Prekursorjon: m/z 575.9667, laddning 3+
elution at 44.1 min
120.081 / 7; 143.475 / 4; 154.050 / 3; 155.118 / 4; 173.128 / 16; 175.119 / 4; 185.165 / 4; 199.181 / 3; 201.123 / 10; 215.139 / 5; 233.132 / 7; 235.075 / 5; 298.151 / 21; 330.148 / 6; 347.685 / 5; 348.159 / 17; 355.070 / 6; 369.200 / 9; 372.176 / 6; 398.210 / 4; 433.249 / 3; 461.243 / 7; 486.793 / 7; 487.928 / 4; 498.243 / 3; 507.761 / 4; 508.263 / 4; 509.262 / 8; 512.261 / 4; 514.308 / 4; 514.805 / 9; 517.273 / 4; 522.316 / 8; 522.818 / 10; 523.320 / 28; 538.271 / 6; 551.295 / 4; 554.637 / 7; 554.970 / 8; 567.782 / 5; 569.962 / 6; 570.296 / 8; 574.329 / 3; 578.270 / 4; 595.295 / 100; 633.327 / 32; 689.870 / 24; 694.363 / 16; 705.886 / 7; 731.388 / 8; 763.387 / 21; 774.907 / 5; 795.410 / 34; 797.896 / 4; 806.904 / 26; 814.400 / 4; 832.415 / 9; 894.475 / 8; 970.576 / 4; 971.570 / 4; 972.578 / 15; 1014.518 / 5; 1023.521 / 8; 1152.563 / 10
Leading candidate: LSM[+15.9949]IIEEVTVPEH[+57.0215]R (prob. 0.90)
PTMs: oxidation on M3 and carbamidomethylation on H13 | Theoretical neutral mass: 1724.8767 Da | Precursor mass error: +0.9 ppm | Matched intensity: 75% | Backbone bonds with an ion: 13 of 13 | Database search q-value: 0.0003 | Taxon: Caenorhabditis elegans | Observed mass: 1724.878 Da | Residues the ladder does not order: none
Labelled peaks: 173.128: a2, 175.119: y1, 201.123: b2, 235.075: int SM[+15.9949], 298.151: y4++, 330.148: b3-H2O, 347.685: y5++, 348.159: b3, 369.200: y2, 372.176: int IEE, 398.210: y6++, 433.249: a4, 461.243: b4, 498.243: y3, 509.262: y12+++, 512.261: y8++, 538.271: y13+++, 554.637: parent-CH4SO+++, 554.970: parent-CH4SO+++ isotope, 567.782: y9-H2O++, 569.962: parent-H2O+++, 570.296: parent-NH3+++, 574.329: b5, 578.270: y4-NH3, 595.295: y4, 633.327: y10++, 689.870: y11++, 694.363: y5, 731.388: y12-CH4SO++, 763.387: y12++, 774.907: y13-CH4SO++, 795.410: y6, 797.896: y13-H2O++, 806.904: y13++, 814.400: b7-H2O, 832.415: b7, 894.475: y7, 1014.518: b9-H2O, 1023.521: y8, 1152.563: y9

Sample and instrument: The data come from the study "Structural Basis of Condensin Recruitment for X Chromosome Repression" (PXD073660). In terms of species, the sample is from Caenorhabditis elegans. The sample: treatment: BS3 cross-linking; dose: 0.5 mM BS3; extract: in-gel trypsin digest of cross-linked bands. The digesting enzyme was trypsin. Acquisition instrument: Orbitrap Ascend.